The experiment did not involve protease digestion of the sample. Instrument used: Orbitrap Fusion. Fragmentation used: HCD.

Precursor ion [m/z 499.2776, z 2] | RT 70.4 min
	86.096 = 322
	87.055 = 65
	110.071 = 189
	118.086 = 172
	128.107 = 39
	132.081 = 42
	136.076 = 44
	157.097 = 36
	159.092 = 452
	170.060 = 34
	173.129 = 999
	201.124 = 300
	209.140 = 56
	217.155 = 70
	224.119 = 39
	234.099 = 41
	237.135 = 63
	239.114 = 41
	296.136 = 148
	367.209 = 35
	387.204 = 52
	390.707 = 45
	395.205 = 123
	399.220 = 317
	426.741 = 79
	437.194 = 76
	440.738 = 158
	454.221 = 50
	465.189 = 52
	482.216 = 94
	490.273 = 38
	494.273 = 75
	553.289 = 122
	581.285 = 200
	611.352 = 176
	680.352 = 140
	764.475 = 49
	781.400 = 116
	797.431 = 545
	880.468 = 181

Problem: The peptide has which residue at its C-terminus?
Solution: Valine [V].

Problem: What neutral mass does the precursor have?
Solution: 996.541 Da = 2 × (m/z − 1.00728).

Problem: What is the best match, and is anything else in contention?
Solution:
* SLWGTHVVV | confident, 99%

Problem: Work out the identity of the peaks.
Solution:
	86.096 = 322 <Imm-L/I>
	87.055 = 65 <unassigned>
	110.071 = 189 <Imm-H>
	118.086 = 172 <y1>
	128.107 = 39 <unassigned>
	132.081 = 42 <unassigned>
	136.076 = 44 <unassigned>
	157.097 = 36 <unassigned>
	159.092 = 452 <Imm-W>
	170.060 = 34 <unassigned>
	173.129 = 999 <a2>
	201.124 = 300 <b2>
	209.140 = 56 <int(HV-CO)>
	217.155 = 70 <y2>
	224.119 = 39 <unassigned>
	234.099 = 41 <unassigned>
	237.135 = 63 <int(HV)>
	239.114 = 41 <int(TH)>
	296.136 = 148 <int(GTH)>
	367.209 = 35 <unassigned>
	387.204 = 52 <b3>
	390.707 = 45 <unassigned>
	395.205 = 123 <int(GTHV)>
	399.220 = 317 <y7(2+)>
	426.741 = 79 <unassigned>
	437.194 = 76 <unassigned>
	440.738 = 158 <b8(2+)>
	454.221 = 50 <unassigned>
	465.189 = 52 <unassigned>
	482.216 = 94 <int(WGTH)>
	490.273 = 38 <precursor-H2O(2+)>
	494.273 = 75 <unassigned>
	553.289 = 122 <unassigned>
	581.285 = 200 <unassigned>
	611.352 = 176 <y6>
	680.352 = 140 <unassigned>
	764.475 = 49 <unassigned>
	781.400 = 116 <b7>
	797.431 = 545 <y7>
	880.468 = 181 <b8>

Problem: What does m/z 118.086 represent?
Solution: The ion at m/z 118.086 is y1, corresponding to the last residue (V), charge 1+.